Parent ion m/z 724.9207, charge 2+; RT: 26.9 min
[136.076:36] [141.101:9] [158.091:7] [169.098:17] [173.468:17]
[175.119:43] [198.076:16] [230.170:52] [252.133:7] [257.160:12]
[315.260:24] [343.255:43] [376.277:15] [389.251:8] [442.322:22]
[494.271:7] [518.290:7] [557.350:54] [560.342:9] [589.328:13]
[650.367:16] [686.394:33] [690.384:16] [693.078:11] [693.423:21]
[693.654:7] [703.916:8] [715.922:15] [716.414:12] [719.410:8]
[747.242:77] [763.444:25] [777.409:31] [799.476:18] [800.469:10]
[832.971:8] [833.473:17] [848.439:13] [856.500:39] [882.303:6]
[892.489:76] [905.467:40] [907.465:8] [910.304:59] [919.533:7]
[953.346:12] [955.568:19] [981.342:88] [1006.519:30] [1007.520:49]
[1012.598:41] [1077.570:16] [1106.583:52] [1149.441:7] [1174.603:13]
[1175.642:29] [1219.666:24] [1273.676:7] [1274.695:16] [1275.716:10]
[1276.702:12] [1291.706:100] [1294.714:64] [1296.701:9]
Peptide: [TMT6plex]-LVDEIGVGYVR
Probability: 99%
Mods: a TMT 6/10/11-plex tag on the N-terminus
Molecular formula: C63[13C]4H110N15[15N]O19
Calculated mass: 1447.8238 Da
Measured neutral mass: 1447.827 Da
Stretches of unproven order: none
Explained peaks:
ion	m/z
Imm-Y	136.076
y1-NH3	158.091
y1	175.119
cleaved tag	230.170
y2-NH3	257.160
a1	315.260
b1	343.255
b2	442.322
y4	494.271
b3	557.350
y6	650.367
b4	686.394
p-H2O++	715.922
p-NH3++	716.414
y7	763.444
b5	799.476
b6	856.500
y8	892.489
b7	955.568
y9	1007.520
b8	1012.598
y10	1106.583
b9	1175.642

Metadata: Biological source: Chlamydomonas reinhardtii. Protease used: trypsin. Instrument and fragmentation method: Orbitrap Fusion, HCD.